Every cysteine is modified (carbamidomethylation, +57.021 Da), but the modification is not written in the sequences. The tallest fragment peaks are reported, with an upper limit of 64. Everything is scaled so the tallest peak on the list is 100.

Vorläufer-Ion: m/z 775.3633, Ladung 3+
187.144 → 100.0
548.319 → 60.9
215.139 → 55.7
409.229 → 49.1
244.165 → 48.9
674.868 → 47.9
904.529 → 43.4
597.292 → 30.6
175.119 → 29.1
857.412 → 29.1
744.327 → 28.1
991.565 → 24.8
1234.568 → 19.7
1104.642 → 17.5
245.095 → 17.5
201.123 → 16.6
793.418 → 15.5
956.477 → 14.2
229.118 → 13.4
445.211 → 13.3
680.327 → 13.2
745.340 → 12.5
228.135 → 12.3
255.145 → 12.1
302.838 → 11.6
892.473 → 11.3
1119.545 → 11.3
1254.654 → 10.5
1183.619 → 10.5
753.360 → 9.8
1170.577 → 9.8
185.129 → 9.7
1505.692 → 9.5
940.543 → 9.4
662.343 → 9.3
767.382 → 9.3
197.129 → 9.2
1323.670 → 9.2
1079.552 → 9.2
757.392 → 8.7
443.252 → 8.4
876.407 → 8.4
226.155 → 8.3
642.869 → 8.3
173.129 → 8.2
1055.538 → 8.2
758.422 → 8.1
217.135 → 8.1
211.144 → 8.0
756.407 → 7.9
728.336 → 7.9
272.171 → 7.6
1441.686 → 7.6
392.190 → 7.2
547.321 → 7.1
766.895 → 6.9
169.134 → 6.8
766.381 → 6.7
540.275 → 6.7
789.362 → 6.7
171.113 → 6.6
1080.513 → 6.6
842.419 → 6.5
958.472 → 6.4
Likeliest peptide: TIIDMSSAN(deam)GVDYVIM(ox)GMPHR, 0.95
Monoisotopic mass: 2323.0647 Da; Share of listed intensity explained: 43%; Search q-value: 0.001; Observed mass: 2323.068 Da; Residues whose order the peaks leave open: T1-I2, I3-D4, M5-A8, N9-V11, P19-H20
Labelled peaks:
y_1: 175.119
a_2: 187.144
b_2-H2O: 197.129
b_2: 215.139
y_3: 409.229
b_4: 443.252
y_4: 540.275
y_5: 597.292
y_6-CH4SO: 680.327
y_6: 744.327
y_7-CH4SO: 793.418
y_7: 857.412
y_8: 956.477
y_9-CH4SO: 1055.538
y_9: 1119.545
y_10-CH4SO: 1170.577
y_10: 1234.568
y_13-CH4SO: 1441.686
y_13: 1505.692

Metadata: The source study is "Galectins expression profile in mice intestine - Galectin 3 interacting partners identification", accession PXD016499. The sample originates from Mus musculus. The sample: strain: C57BL/6; material: jejunum enterocytes. Digestion: trypsin. These are HCD spectra.